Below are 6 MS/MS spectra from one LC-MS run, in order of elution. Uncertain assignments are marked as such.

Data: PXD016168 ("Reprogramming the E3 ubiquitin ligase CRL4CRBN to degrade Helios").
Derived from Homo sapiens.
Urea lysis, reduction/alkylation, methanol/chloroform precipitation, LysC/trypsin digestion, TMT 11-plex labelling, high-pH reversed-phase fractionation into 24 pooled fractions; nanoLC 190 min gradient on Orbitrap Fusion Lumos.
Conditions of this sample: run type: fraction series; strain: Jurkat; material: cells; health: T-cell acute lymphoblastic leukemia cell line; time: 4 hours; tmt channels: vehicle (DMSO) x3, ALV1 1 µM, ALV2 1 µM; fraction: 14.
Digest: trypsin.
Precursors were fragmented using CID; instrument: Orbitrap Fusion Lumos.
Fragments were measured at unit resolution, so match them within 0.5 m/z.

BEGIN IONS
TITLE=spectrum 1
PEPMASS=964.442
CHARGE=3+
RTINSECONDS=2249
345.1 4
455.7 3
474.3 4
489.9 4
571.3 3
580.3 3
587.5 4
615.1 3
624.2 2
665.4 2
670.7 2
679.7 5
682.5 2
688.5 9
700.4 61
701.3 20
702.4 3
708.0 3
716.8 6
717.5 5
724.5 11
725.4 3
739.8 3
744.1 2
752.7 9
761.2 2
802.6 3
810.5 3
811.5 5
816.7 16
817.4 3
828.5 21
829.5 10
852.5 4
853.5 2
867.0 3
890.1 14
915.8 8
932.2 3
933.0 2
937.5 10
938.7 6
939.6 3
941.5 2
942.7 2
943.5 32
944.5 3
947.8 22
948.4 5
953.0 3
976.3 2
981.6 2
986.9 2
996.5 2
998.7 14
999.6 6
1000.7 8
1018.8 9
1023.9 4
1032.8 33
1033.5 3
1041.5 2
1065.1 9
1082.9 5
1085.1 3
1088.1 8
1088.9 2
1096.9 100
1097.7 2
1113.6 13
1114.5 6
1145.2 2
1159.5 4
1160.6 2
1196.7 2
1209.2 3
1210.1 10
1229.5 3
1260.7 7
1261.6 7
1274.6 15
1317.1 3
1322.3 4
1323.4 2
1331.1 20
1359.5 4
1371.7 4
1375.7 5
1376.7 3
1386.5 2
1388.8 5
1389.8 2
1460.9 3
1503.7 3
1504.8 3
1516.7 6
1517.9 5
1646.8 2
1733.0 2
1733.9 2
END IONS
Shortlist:
#1 (tmt)-DNQHQGSYSEGAQM(ox)N(deam)GIQPEEIGR [0.99]
Formula: C115[13C]4H184N35[15N]O46S
Protein match: General vesicular transport factor p115 (USO1, O60763)
Residues: 711-734
Neutral mass: 2890.304 Da
Annotated peaks: 1096.9: b18 2+; 700.4: y6; 1032.8: b17 2+; 947.8: b15 2+; 828.5: y7; 701.3: y6 iso1; 816.7: b13 2+; 998.7: y9; 890.1: b14 2+; 1113.6: y10; 724.5: b4; 829.5: y7 iso1; 688.5: b10 2+; 752.7: b12 2+; 1260.7: y11; 1261.6: y11 iso1; 1516.7: y14; 1114.5: y10 iso1; 999.6: y9 iso1; 1517.9: y14 iso1; 1375.7: b10; 948.4: y17 2+; 1388.8: y12; 587.5: b3; 1159.5: b8; 852.5: b5; 1371.7: y12-NH3; 474.3: y4; 867.0: y16 2+; 725.4: b4 iso1; 1376.7: b10 iso1; 810.5: y7-H2O; 580.3: b8 2+; 1503.7: b12; 1504.8: b12 iso1; 1160.6: b8 iso1; 1733.0: y16; 682.5: y6-H2O; 853.5: b5 iso1; 1389.8: y12 iso1; 1733.9: y16 iso1; 941.5: y8; 996.5: b7

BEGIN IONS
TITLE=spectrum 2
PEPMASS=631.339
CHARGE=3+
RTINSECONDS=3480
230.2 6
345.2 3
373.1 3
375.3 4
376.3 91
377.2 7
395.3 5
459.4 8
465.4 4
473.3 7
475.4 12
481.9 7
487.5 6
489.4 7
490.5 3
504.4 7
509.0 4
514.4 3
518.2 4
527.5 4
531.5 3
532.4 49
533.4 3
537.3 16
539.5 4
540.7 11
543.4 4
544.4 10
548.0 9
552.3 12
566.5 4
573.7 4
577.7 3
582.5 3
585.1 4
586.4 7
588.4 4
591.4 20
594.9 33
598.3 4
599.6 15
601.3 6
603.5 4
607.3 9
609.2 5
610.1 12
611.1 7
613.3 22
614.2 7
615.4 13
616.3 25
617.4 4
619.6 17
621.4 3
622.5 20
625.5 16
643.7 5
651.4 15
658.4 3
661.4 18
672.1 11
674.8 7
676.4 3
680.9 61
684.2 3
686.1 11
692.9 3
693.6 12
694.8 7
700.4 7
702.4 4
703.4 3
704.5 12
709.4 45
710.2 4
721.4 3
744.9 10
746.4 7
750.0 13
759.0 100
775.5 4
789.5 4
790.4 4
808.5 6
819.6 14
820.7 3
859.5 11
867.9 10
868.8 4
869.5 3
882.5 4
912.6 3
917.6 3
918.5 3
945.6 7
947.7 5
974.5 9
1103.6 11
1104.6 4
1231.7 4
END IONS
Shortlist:
#1 (tmt)-SNLN(deam)SLDEQEGVK(tmt) [0.90]
Formula: C74[13C]8H136N18[15N]2O30
Protein match: Gamma-glutamylcyclotransferase (GGCT, O75223)
Residues: 89-101
Neutral mass: 1890.995 Da
Annotated peaks: 759.0: b12 2+; 376.3: y1; 680.9: b10 2+; 532.4: y3; 709.4: b11 2+; 616.3: b9 2+; 661.4: y4; 625.5: precursor-H2O 3+; 750.0: b12-H2O 2+; 475.4: y2; 552.3: b8 2+; 859.5: b6; 672.1: b10-H2O 2+; 1103.6: b8; 544.4: b3; 974.5: b7; 607.3: b9-H2O 2+; 746.4: b5; 377.2: y1 iso1; 1231.7: b9; 1104.6: b8 iso1; 789.5: y5; 533.4: y3 iso1; 514.4: y3-H2O

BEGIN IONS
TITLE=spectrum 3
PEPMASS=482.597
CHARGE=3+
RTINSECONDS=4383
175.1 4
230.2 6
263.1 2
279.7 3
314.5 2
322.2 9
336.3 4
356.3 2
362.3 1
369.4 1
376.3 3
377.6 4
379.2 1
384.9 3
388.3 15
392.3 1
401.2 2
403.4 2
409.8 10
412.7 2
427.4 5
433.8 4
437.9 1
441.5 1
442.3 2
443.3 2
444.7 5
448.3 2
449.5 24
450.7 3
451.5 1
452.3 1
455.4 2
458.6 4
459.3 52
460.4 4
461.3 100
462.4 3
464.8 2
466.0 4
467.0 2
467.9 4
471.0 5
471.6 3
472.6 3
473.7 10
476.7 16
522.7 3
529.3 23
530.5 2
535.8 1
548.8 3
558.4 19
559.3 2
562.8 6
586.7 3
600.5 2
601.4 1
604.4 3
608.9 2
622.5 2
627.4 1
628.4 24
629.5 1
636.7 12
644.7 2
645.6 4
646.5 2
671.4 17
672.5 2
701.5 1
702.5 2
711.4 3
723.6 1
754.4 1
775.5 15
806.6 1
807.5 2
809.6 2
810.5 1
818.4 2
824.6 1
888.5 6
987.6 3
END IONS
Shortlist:
#1 (tmt)-PSDVM(ox)LVHFR [0.99]
Formula: C62[13C]4H105N16[15N]O17S
Protein match: Ataxin-2-like protein (ATXN2L, Q8WWM7)
Residues: 187-196
Neutral mass: 1444.769 Da
Annotated peaks: 459.3: y3; 628.4: b4; 529.3: b3; 558.4: y4; 671.4: y5; 476.7: precursor-H2O 3+; 388.3: b5 2+; 775.5: b5; 636.7: b9 2+; 409.8: y6 2+; 322.2: y2; 888.5: b6; 230.2: y3 2+; 562.8: b8 2+; 175.1: y1; 460.4: y3 iso1; 336.3: y5 2+; 279.7: y4 2+; 987.6: b7; 818.4: y6; 559.3: y4 iso1; 672.5: y5 iso1; 629.5: b4 iso1

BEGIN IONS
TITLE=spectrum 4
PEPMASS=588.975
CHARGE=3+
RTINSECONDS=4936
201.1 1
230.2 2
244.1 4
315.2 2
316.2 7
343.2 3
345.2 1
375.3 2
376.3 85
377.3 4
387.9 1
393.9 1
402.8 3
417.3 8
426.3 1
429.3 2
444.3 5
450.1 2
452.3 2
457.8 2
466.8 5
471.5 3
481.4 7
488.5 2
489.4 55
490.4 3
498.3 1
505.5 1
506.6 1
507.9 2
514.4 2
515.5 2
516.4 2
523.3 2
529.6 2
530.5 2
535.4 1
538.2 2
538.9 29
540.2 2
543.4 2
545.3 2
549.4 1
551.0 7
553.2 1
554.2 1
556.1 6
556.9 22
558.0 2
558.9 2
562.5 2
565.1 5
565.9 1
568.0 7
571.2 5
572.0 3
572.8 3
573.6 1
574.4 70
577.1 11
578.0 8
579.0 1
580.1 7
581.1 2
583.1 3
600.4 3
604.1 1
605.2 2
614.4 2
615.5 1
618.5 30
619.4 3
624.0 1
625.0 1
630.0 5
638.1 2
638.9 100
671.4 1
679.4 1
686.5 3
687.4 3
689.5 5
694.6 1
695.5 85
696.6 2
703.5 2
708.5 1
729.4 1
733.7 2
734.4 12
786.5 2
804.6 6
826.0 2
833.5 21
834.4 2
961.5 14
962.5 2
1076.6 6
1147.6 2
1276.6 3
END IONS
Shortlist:
#1 (tmt)-S(fo)EMEVQDAELK(tmt) [0.80]
#2 other [0.20]
Neutral mass: 1763.903 Da
Annotated peaks: 638.9: b9 2+; 695.5: b10 2+; 376.3: y1; 574.4: b8 2+; 489.4: y2; 618.5: y3; 538.9: b7 2+; 833.5: b5; 961.5: b6; 734.4: b4; 417.3: b5 2+; 481.4: b6 2+; 804.6: y5; 1076.6: b7; 689.5: y4; 466.8: y6 2+; 630.0: b9-H2O 2+; 377.3: y1 iso1; 686.5: b10-H2O 2+; 490.4: y2 iso1; 600.4: y3-H2O; 402.8: y5 2+; 1276.6: b9; 619.4: y3 iso1; 471.5: y2-H2O; 457.8: y6-H2O 2+; 834.4: b5 iso1; 962.5: b6 iso1

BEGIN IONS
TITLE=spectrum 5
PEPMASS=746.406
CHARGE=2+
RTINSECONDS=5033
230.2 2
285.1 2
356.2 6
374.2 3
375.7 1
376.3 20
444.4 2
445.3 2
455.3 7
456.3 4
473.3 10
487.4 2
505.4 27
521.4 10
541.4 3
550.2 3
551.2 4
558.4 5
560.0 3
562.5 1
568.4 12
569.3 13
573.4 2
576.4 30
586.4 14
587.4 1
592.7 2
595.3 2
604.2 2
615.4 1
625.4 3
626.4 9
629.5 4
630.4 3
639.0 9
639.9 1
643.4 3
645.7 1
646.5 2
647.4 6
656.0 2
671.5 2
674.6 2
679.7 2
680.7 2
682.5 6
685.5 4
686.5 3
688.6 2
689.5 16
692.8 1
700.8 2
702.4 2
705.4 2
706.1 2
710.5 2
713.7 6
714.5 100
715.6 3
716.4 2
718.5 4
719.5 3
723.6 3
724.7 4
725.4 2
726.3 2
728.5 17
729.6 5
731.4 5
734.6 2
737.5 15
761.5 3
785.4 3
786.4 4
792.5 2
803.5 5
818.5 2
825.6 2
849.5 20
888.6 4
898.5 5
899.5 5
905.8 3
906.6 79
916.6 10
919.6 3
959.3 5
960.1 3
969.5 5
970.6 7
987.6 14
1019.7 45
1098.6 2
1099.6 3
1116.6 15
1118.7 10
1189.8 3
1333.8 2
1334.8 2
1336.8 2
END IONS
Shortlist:
#1 NTSAVLGC(cam)LAEK(tmt) [0.99]
Formula: C60[13C]4H111N16[15N]O21S
Protein match: RING finger and SPRY domain-containing protein 1 (RSPRY1, Q96DX4)
Residues: 201-212
Neutral mass: 1490.797 Da
Annotated peaks: 906.6: y6; 1019.7: y7; 576.4: y3; 505.4: y2; 376.3: y1; 849.5: y5; 689.5: y4; 1116.6: b11; 737.5: precursor-H2O 2+; 586.4: b6; 987.6: b10; 569.3: b6-NH3; 568.4: b6-H2O; 916.6: b9; 1118.7: y8; 473.3: b5; 626.4: b7-NH3; 639.0: y10 2+; 970.6: b10-NH3; 455.3: b5-H2O; 356.2: b4-H2O; 899.5: b9-NH3; 969.5: b10-H2O; 803.5: b8; 898.5: b9-H2O; 786.4: b8-NH3; 1189.8: y9; 643.4: b7; 374.2: b4; 560.0: y8 2+; 1099.6: b11-NH3; 785.4: b8-H2O; 625.4: b7-H2O; 487.4: y2-H2O; 1098.6: b11-H2O; 671.5: y4-H2O; 587.4: b6 iso1

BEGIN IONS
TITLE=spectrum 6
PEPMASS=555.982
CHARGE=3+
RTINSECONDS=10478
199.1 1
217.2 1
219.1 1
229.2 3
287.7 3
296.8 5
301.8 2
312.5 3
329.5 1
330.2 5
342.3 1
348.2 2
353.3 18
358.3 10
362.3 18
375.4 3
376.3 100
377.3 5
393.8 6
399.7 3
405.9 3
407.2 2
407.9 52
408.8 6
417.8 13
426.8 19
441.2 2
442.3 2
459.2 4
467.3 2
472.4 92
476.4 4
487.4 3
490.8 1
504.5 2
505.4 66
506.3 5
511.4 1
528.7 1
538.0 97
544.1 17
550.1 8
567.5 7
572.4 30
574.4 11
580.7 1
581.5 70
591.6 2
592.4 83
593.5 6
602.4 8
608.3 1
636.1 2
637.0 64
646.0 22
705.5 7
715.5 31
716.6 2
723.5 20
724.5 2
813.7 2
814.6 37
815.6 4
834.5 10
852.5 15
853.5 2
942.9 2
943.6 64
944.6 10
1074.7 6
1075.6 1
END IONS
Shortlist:
#1 (tmt)-VLC(cam)LVEMSEK(tmt) [0.99]
Formula: C67[13C]8H130N14[15N]2O21S2
Protein match: Armadillo repeat-containing X-linked protein 3 (ARMCX3, Q9UH62)
Residues: 126-135
Neutral mass: 1664.924 Da
Annotated peaks: 376.3: y1; 538.0: b7 2+; 472.4: b6 2+; 592.4: y3; 581.5: b8 2+; 505.4: y2; 943.6: b6; 637.0: b9-H2O 2+; 407.9: b5 2+; 814.6: b5; 715.5: b4; 572.4: b8-H2O 2+; 646.0: b9 2+; 723.5: y4; 426.8: y5 2+; 362.3: y4 2+; 852.5: y5; 417.8: y5-H2O 2+; 574.4: a3 or y3-H2O; 944.6: b6 iso1; 358.3: y1-H2O or b4 2+; 834.5: y5-H2O; 550.1: precursor-H2O 3+; 602.4: b3; 705.5: y4-H2O; 593.5: y3 iso1; 1074.7: b7; 296.8: y3 2+; 377.3: y1 iso1; 506.3: y2 iso1; 815.6: b5 iso1; 476.4: y6 2+; 487.4: y2-H2O; 716.6: b4 iso1; 853.5: y5 iso1; 724.5: y4 iso1; 1075.6: b7 iso1